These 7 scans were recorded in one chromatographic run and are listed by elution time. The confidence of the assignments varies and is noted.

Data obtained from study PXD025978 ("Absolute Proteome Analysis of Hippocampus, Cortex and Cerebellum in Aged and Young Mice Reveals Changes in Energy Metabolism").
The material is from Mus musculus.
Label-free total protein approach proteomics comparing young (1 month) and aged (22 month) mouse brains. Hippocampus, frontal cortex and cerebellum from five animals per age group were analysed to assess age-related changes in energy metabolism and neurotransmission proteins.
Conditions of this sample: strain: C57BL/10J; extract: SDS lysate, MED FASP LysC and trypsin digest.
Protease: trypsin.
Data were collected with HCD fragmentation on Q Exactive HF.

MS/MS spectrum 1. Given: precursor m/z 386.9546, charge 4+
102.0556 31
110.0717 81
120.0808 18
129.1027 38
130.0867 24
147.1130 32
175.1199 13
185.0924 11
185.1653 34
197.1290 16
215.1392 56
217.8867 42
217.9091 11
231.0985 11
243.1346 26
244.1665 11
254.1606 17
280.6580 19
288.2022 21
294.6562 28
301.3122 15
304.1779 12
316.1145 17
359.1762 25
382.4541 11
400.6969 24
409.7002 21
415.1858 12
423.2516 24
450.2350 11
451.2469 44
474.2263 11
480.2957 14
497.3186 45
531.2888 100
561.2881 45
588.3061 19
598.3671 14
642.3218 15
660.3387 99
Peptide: RFFHETETPRPK, probability 99%
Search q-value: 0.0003 | Species: Mus musculus | Order taken from the database: R1-F2, P9-R10
Fragment ions:
imm(E): 102.0556
imm(H): 110.0717
imm(F): 120.0808
y1-H2O: 129.1027
y1-NH3: 130.0867
y1: 147.1130
int(ET): 231.0985
y2: 244.1665
int(PR): 254.1606
b4++: 294.6562
b2: 304.1779
b5++: 359.1762
precursor-H2O++++: 382.4541
b6-H2O++: 400.6969
b6++: 409.7002
a3: 423.2516
b3: 451.2469
b7++: 474.2263
y4-NH3: 480.2957
y4: 497.3186
b4: 588.3061
y5: 598.3671
b10-H2O++: 642.3218

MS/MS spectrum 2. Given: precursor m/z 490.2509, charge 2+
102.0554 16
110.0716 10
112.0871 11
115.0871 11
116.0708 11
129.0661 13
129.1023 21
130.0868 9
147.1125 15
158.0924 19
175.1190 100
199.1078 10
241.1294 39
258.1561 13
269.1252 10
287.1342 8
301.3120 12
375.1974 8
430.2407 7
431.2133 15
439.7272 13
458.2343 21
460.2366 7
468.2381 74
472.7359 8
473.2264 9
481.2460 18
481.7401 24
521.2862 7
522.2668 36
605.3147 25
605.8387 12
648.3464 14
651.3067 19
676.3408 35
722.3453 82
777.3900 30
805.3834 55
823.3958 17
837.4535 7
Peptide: TRAEFAER, probability 99%
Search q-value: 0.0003 | Order taken from the database: none
Fragment ions:
imm(E): 102.0554
imm(R-NH3): 112.0871
y1-NH3: 158.0924
y1: 175.1190
b2-NH3: 241.1294
b2: 258.1561
y2-NH3: 287.1342
y3: 375.1974
a4: 430.2407
y7-NH3++: 431.2133
y7++: 439.7272
b4: 458.2343
precursor-H2O++: 481.2460
precursor-NH3++: 481.7401
y4: 522.2668
a6: 648.3464
y5: 651.3067
b6: 676.3408
y6: 722.3453
a7: 777.3900
b7: 805.3834

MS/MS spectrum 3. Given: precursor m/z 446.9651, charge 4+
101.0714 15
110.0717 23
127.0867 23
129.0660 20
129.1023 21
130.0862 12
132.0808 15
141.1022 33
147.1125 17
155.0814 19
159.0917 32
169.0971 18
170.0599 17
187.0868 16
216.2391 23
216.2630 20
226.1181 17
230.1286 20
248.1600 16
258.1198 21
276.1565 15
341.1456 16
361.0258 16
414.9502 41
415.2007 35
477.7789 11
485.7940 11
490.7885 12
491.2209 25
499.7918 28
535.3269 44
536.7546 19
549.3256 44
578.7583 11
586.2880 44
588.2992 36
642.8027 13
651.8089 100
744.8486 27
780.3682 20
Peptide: AGPAWMVTRSEGHEEK, probability 99%
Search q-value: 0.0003 | Species: Mus musculus | Order taken from the database: A1-G2, T8-E14
Fragment ions:
a2: 101.0714
imm(H): 110.0717
b2: 129.0660
y1-H2O: 129.1023
y1-NH3: 130.0862
y1: 147.1125
imm(W): 159.0917
b3: 226.1181
y2: 276.1565
y14++++: 414.9502
y14++++ 13C: 415.2007
y9++: 536.7546
y10++: 586.2880
y11-H2O++: 642.8027
y11++: 651.8089
y12++: 744.8486
y13++: 780.3682

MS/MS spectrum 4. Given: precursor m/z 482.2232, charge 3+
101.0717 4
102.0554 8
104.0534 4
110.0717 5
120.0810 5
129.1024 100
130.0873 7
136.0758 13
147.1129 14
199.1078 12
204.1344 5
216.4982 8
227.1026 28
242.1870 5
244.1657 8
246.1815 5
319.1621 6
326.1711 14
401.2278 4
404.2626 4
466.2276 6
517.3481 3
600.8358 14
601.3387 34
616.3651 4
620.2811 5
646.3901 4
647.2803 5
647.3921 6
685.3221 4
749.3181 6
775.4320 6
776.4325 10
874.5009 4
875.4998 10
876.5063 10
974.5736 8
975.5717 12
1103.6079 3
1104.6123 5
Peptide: NREGYEMVFDGK, probability 95%
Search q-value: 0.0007 | Species: Mus musculus | Order taken from the database: N1-Y5, M7-V8
Fragment ions:
imm(E): 102.0554
imm(M): 104.0534
imm(F): 120.0810
y1-H2O: 129.1024
y1-NH3: 130.0873
imm(Y): 136.0758
y1: 147.1129
y2: 204.1344
y3: 319.1621
y4: 466.2276
b5: 620.2811
b6: 749.3181

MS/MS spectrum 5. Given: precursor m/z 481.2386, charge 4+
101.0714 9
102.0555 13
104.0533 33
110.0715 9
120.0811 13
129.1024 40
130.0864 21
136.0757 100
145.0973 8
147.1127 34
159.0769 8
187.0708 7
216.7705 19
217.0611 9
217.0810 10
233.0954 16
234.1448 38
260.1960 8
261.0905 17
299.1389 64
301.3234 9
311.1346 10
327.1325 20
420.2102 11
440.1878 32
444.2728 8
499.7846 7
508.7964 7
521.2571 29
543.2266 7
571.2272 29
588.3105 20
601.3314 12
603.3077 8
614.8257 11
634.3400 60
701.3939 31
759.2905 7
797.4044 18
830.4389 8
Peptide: EGDRMMGEQVARVVESK isolated at M+1, probability 90%
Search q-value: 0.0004 | Species: Mus musculus | Order taken from the database: E1-G2, D3-M6, G7-Q9, V10-E15
Fragment ions:
imm(Q): 101.0714
a1: 102.0555
imm(M): 104.0533
y1-H2O: 129.1024
y1-NH3: 130.0864
y1: 147.1127
a2: 159.0769
b2: 187.0708
y2: 234.1448
b4-H2O: 440.1878
y8++: 444.2728
y9-NH3++: 499.7846
b5-H2O: 571.2272
y11++: 601.3314
b7-H2O: 759.2905

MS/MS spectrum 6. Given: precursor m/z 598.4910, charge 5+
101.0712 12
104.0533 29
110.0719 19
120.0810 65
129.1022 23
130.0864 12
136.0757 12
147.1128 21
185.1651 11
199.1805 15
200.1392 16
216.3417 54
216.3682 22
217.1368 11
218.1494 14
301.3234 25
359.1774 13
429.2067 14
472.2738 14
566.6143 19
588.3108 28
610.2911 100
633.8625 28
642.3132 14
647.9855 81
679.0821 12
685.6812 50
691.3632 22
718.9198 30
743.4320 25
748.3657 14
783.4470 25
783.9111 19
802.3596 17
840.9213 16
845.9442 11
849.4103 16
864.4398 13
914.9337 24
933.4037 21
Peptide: FQHQGFGMLLMEEAERIAREEHGSGK isolated at M+1, probability 90%
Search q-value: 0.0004 | Species: Mus musculus | Order taken from the database: F1-F6, E12-G25
Fragment ions:
imm(Q): 101.0712
imm(M): 104.0533
imm(H): 110.0719
imm(F): 120.0810
y1-H2O: 129.1022
y1-NH3: 130.0864
y1: 147.1128
y15+++: 566.6143
y16+++: 610.2911
y17+++: 647.9855
y18+++: 685.6812
y20+++: 748.3657
b7: 802.3596
y15++: 849.4103
y16++: 914.9337
b8: 933.4037

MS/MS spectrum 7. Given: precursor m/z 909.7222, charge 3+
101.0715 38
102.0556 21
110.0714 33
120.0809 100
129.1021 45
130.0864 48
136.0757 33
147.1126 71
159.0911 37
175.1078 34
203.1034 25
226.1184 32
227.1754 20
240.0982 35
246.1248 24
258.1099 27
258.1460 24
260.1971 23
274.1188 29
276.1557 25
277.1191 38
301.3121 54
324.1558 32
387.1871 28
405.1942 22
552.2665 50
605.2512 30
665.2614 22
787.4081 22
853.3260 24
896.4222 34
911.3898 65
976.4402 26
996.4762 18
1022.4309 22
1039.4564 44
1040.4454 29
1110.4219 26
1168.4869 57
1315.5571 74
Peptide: TTPQYM[Oxidation]EGMEQVFEQCQQFEEK isolated at M+1, probability 50%; TTPQYMEGM[Oxidation]EQVFEQCQQFEEK isolated at M+1, probability 35%
The fragments leave the site open.
Species: Mus musculus
Fragment ions, assuming the first:
imm(Q): 101.0715
imm(E): 102.0556
imm(F): 120.0809
y1-H2O: 129.1021
y1-NH3: 130.0864
imm(Y): 136.0757
y1: 147.1126
a2: 175.1078
b2: 203.1034
int(PQ): 226.1184
int(EQ-H2O): 240.0982
int(EQ): 258.1099
y2-H2O: 258.1460
y2: 276.1557
int(FE): 277.1191
y3-H2O: 387.1871
y3: 405.1942
y4: 552.2665
int(PQYM[Oxidation]E): 665.2614
y7: 911.3898
y8-NH3: 1022.4309
y8: 1039.4564
y9: 1168.4869
y10: 1315.5571